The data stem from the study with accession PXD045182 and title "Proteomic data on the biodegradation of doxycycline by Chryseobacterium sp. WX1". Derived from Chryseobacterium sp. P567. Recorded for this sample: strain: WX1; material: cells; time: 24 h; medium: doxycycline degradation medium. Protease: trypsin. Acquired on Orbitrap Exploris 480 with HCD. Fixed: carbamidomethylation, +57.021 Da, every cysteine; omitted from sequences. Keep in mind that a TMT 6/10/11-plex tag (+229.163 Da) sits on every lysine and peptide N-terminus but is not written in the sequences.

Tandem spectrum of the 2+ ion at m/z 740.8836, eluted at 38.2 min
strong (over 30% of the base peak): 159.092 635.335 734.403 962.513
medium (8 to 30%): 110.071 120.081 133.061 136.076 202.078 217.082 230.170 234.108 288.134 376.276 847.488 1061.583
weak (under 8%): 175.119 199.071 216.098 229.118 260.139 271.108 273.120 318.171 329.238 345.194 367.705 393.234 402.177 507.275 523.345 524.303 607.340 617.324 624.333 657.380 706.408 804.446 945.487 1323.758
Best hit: YNQVIDVWTN
How sure: high
Other candidates: none found
Modified residues: only the fixed ones
Formula: C65[13C]4H102N15[15N]O20
Theoretical neutral mass: 1479.7561 Da
Precursor mass error: -2.3 ppm
Share of listed intensity explained: 77%
Cleavages seen: 9 of 9
Observed mass: 1479.753 Da
Specificity: one end was not made by the enzyme
Order taken from the database: none
Marked peaks:
y1	133.061
Imm-Y	136.076
Imm-W	159.092
y2-H2O	216.098
y2-NH3	217.082
internal-ID	229.118
cleaved tag	230.170
y2	234.108
internal-WT-CO	260.139
internal-WT	288.134
b1	393.234
y3-H2O	402.177
b2	507.275
a3	607.340
b3-H2O	617.324
b3	635.335
a4	706.408
b4	734.403
b5	847.488
b6-NH3	945.487
b6	962.513
b7	1061.583